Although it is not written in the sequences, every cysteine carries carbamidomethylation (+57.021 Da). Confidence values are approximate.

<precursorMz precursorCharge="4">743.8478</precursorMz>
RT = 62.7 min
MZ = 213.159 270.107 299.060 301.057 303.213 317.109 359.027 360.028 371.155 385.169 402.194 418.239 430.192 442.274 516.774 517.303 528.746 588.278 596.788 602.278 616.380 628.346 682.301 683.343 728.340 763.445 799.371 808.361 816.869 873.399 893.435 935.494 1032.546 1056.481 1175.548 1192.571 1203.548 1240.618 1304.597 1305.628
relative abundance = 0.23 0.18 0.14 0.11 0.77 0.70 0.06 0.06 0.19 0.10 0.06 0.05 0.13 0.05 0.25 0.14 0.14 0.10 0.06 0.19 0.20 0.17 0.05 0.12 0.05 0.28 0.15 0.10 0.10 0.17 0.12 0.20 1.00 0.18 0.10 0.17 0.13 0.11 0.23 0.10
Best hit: SNDLFPVHHLDNNEFCPGDFVVDKR as its M+1 isotope
Confidence in the match: probable
Alternative assignments: none
Modifications: only the fixed ones
Formula: C131H191N37O41S
Intensity explained: 62%
Backbone bonds with an ion: 11 of 24
Protein match: (E3-independent) E2 ubiquitin-conjugating enzyme (UBE2O, Q9C0C9)
Protein's organism: Homo sapiens
Order not shown by the fragments: S1-D3, F5-E14, G18-D19, K24-R25
Annotated peaks:
y2: 303.213
y3: 418.239
y4: 517.303
y5: 616.380
y6: 763.445
y8: 935.494
y9: 1032.546
y9 2+: 516.774
y10: 1192.571
y10 2+: 596.788
b3: 317.109
b4: 430.192
b14 2+: 816.869
y10-NH3: 1175.548
y10-NH3 2+: 588.278
b14-NH3 2+: 808.361
a4: 402.194
int(PGD): 270.107

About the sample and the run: The specimen is from Homo sapiens. Conditions of this sample: clinical group: rheumatoid arthritis; material: CD19+ B cells; treatment: tocilizumab; time: 4 months; method: LC-MS/MS Q Exactive. The protease here was trypsin. Fragmented by HCD.